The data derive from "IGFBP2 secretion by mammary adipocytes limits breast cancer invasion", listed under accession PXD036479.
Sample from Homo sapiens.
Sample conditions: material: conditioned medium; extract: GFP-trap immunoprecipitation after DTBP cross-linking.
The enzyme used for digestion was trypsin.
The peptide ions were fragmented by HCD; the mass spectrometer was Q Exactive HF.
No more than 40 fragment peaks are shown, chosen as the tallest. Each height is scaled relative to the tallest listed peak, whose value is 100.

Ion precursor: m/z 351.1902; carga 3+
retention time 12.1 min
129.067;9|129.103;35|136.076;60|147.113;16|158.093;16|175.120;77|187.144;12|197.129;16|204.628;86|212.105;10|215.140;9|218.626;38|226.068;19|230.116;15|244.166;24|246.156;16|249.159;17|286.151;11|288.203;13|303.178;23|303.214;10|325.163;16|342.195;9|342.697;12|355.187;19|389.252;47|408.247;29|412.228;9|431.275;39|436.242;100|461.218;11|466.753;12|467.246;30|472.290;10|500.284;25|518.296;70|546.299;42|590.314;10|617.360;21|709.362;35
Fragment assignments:
175.120,y1+
303.178,y2+
431.275,y3+
546.299,y4+
709.362,y5+
355.187,y5++
230.116,b2+
158.093,y1-NH3+
286.151,y2-NH3+
466.753,y7-H2O++
467.246,y7-NH3++
212.105,b2-H2O+
136.076,imm(Y)
Peptide: TQLYDKQR (high, 99%)
Modified residues: none
Monoisotopic mass: 1050.5458 Da
Mass error: +2.8 ppm
Explained intensity: 36%
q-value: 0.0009
Organism: Homo sapiens
Residues whose order the peaks leave open: T1-Q2